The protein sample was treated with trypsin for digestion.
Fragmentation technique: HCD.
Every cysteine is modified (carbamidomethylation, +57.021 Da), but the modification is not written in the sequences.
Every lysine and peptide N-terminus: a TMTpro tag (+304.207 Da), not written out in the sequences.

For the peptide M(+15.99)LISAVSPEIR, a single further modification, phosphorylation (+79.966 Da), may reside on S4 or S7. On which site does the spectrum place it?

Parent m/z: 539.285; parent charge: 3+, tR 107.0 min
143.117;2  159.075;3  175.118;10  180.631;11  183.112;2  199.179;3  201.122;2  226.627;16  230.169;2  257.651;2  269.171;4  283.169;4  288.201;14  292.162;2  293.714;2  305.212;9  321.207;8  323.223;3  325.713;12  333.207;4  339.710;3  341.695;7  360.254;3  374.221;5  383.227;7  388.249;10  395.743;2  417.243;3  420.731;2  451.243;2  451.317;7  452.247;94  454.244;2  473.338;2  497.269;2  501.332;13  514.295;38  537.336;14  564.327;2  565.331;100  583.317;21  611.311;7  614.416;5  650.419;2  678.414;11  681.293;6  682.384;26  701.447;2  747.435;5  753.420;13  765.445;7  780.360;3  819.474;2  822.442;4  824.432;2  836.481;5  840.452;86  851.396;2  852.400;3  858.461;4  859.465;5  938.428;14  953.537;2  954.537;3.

What is seen for y5 at 681.293, b4 at 765.445 and b5 at 836.481 fits S7 and does not fit S4. The site of modification is S7; the peptide is M(+15.99)LISAVS(+79.97)PEIR.

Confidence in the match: 99%
Identified fragments: 159.075 [internal-SA], 175.118 [y1], 183.112 [internal-IS-H2O], 201.122 [internal-IS], 257.651 [y4^2], 288.201 [y2], 292.162 [y5-H3PO4^2], 305.212 [cleaved tag], 341.695 [y6-H3PO4^2], 417.243 [y3], 420.731 [y8-H3PO4^2], 452.247 [b1], 497.269 [y4-NH3], 501.332 [b2-CH4SO], 514.295 [y4], 537.336 [a2], 565.331 [b2], 583.317 [y5-H3PO4], 614.416 [b3-CH4SO], 650.419 [a3], 678.414 [b3], 681.293 [y5], 682.384 [y6-H3PO4], 701.447 [b4-CH4SO], 747.435 [b4-H2O], 753.420 [y7-H3PO4], 765.445 [b4], 780.360 [y6], 836.481 [b5], 840.452 [y8-H3PO4], 851.396 [y7], 938.428 [y8], 953.537 [y9-H3PO4]